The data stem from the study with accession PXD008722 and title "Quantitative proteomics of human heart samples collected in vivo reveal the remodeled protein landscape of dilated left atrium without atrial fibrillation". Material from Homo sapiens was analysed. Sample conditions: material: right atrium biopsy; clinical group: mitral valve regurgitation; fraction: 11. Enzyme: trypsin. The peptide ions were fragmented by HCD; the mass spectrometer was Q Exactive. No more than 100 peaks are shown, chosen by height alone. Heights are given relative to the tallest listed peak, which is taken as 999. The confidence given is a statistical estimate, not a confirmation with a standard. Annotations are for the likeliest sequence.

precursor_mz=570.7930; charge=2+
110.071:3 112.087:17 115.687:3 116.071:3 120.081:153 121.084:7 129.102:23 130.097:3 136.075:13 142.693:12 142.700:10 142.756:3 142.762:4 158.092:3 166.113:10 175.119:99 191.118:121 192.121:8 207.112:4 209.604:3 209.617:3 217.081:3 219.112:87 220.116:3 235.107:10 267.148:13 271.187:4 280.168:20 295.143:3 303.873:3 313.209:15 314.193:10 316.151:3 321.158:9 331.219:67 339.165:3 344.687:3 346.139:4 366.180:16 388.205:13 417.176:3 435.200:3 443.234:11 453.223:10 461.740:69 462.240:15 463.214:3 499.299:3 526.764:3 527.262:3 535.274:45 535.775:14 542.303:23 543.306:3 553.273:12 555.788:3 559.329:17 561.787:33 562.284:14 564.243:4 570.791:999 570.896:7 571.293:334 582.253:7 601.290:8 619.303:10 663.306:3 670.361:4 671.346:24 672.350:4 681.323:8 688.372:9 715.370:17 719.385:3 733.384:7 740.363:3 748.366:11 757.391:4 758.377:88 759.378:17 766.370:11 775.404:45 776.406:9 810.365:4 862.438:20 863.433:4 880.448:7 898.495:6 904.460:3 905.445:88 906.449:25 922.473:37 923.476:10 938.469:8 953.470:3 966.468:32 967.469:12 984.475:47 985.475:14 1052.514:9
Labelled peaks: 112.09: imm(R-NH3) | 120.08: imm(F) | 121.08: imm(F) M+1 | 158.09: y1-NH3 | 175.12: y1 | 191.12: a2 | 192.12: a2 M+1 | 207.11: FS-CO internal | 217.08: SE internal | 219.11: b2 | 220.12: b2 M+1 | 235.11: FS internal | 267.15: FF-CO internal | 280.17: y4^2 | 295.14: FF internal | 313.21: y2-H2O | 314.19: y2-NH3 | 316.15: SEV internal | 331.22: y2 | 344.69: y5^2 | 366.18: b3 | 388.21: y6^2 | 435.20: b4-H2O | 443.23: y3-NH3 | 453.22: y7-NH3^2 | 461.74: y7^2 | 462.24: y7^2 M+1 | 463.21: FSEV internal | 526.76: y8-NH3^2 | 527.26: y8-NH3^2 M+1 | 535.27: y8^2 | 535.78: y8^2 M+1 | 542.30: y4-NH3 | 543.31: y4-NH3 M+1 | 559.33: y4 | 561.79: p-H2O^2 | 562.28: p-H2O^2 M+1 | 564.24: b5-H2O | 570.79: p^2 | 571.29: p^2 M+1 | 582.25: b5 | 663.31: b6-H2O | 670.36: y5-H2O | 671.35: y5-NH3 | 672.35: y5-NH3 M+1 | 681.32: b6 | 688.37: y5 | 757.39: y6-H2O | 758.38: y6-NH3 | 759.38: y6-NH3 M+1 | 775.40: y6 | 776.41: y6 M+1 | 810.37: b7 | 904.46: y7-H2O | 905.45: y7-NH3 | 906.45: y7-NH3 M+1 | 922.47: y7 | 923.48: y7 M+1 | 938.47: a8 | 966.47: b8 | 967.47: b8 M+1 | 1052.51: y8-NH3
ID: AFFSEVERR
Est. probability: 99%
Elemental formula: C51H77N15O15
Error: -0.8 ppm
Explained intensity: 90%
From protein: Proliferation-associated protein 2G4 (PA2G4, Q9UQ80)
Location: 264-272
Neutral mass: 1139.571 Da
Order not shown by the fragments: none